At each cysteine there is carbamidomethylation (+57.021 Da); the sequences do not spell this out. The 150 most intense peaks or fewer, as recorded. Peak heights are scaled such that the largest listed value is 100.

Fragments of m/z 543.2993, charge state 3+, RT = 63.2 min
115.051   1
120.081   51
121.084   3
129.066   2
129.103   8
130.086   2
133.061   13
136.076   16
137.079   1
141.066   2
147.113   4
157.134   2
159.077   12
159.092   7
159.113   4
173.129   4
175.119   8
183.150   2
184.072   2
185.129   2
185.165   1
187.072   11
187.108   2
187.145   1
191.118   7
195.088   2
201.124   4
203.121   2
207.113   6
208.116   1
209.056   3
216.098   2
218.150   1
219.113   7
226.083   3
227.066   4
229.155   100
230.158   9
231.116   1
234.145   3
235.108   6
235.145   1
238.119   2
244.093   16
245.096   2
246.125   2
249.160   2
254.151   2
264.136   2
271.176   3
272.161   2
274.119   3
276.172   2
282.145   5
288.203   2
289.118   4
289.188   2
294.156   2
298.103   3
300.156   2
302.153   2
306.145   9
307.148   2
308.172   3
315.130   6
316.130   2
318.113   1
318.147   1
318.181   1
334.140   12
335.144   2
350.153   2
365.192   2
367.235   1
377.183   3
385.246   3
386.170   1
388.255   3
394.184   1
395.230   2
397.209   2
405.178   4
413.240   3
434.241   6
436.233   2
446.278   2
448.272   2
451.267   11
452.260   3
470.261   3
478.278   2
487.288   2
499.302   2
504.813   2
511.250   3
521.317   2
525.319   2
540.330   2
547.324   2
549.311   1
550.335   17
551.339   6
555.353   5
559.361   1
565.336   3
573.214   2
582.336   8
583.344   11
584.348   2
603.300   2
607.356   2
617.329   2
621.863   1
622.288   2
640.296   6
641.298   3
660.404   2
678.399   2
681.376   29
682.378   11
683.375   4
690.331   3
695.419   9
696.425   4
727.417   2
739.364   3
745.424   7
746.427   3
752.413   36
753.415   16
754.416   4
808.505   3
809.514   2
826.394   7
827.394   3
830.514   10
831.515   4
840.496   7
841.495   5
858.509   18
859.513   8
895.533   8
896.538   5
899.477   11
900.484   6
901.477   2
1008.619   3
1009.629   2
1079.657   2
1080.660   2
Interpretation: DQAAYALSILGHVAAK (0.99)
PTMs: none
Molecular formula: C73H118N20O22
Calculated monoisotopic mass: 1626.8730 Da
Bond coverage: 14 of 15
Observed mass: 1626.876 Da
Interpreted peaks: 147.113: y1, 218.150: y2, 289.188: y3, 388.255: y4, 525.319: y5, 582.336: y6, 695.419: y7, 808.505: y8, 895.533: y9, 448.272: y9²⁺, 1008.619: y10, 504.813: y10²⁺, 1079.657: y11, 540.330: y11²⁺, 621.863: y12²⁺, 244.093: b2, 315.130: b3, 386.170: b4, 129.103: y1-H2O, 130.086: y1-NH3, 201.124: y2-NH3, 271.176: y3-H2O, 272.161: y3-NH3, 678.399: y7-NH3, 226.083: b2-H2O, 227.066: b2-NH3, 298.103: b3-NH3, 216.098: a2, 136.076: immonium Y, 137.079: immonium Y M+1, 245.096: b2 M+1, 316.130: b3 M+1, 696.425: y7 M+1, 809.514: y8 M+1, 896.538: y9 M+1, 1009.629: y10 M+1, 1080.660: y11 M+1

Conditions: Proteolysis: trypsin. Fragmented by HCD.